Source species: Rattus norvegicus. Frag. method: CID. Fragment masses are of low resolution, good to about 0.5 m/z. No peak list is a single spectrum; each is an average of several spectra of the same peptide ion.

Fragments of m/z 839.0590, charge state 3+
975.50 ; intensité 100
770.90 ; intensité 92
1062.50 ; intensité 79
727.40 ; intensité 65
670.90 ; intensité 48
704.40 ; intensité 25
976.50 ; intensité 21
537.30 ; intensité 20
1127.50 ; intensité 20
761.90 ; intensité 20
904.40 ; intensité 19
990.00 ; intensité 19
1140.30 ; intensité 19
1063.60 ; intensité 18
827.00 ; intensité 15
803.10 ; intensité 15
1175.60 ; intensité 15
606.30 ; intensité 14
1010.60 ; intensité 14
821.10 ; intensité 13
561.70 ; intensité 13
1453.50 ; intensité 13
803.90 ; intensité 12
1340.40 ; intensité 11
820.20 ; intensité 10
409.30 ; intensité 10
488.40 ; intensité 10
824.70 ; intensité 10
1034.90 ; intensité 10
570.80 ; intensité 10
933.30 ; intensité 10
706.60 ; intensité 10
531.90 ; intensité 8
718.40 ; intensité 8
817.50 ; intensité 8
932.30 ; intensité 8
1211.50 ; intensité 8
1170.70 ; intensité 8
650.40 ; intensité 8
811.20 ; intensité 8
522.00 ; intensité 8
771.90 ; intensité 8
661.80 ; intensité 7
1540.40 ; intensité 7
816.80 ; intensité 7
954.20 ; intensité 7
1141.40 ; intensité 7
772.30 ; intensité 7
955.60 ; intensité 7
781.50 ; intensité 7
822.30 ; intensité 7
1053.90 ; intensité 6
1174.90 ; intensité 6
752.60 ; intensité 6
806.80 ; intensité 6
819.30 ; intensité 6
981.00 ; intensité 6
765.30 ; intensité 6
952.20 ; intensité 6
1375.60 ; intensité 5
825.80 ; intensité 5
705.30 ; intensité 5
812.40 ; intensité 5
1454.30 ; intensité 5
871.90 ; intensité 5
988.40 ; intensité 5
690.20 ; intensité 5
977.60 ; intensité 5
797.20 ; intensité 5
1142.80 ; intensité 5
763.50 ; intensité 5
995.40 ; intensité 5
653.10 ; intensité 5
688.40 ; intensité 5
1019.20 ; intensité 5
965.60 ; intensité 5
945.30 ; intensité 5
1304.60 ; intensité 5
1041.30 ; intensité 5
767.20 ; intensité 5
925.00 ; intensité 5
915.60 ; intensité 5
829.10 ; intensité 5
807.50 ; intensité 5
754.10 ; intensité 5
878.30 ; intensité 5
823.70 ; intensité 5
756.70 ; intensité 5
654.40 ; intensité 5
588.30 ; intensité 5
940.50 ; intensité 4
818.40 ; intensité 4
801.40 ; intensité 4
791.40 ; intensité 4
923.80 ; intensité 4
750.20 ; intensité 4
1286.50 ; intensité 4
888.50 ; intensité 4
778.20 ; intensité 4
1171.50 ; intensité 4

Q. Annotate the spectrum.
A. y3 = 409.30, y8++ = 488.40, y9++ = 531.90, y4 = 537.30, b10++ = 570.80, b11++ = 606.30, y5 = 650.40, b12++ = 670.90, y12++ = 688.40, b13-H2O++ = 718.40, b13++ = 727.40, b14-H2O++ = 761.90, y6 = 763.50, b14++ = 770.90, y14++ = 781.50, y7 = 878.30, b17++ = 933.30, y8 = 975.50, y8 13C = 976.50, b18++ = 990.00, b9 = 1041.30, y9 = 1062.50, y9 13C = 1063.60, b20++ = 1127.50, b10 = 1140.30, b10 13C = 1141.40, y10 = 1175.60, b11 = 1211.50, y11 = 1304.60, b12 = 1340.40, y12 = 1375.60, b13 = 1453.50, b13 13C = 1454.30

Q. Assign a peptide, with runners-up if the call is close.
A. C(+57.02)M(+15.99)TLSGC(+57.02)QSVAEISPDLIQFSR - almost certain, 99%

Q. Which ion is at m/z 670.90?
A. Peak m/z 670.90 -> b12++: the first 12 residues (CMTLSGCQSVAE), charge 2+.

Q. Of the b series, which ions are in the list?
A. b9, b10, b11, b12, b13, b14, b17, b18 and b20.

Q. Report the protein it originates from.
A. 2-Hydroxyacid oxidase 2 (Hao2, Q07523), residues 331 to 352.

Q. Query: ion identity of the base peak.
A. m/z 975.50 is identified as y8, representing the last 8 residues (PDLIQFSR), charge 1+.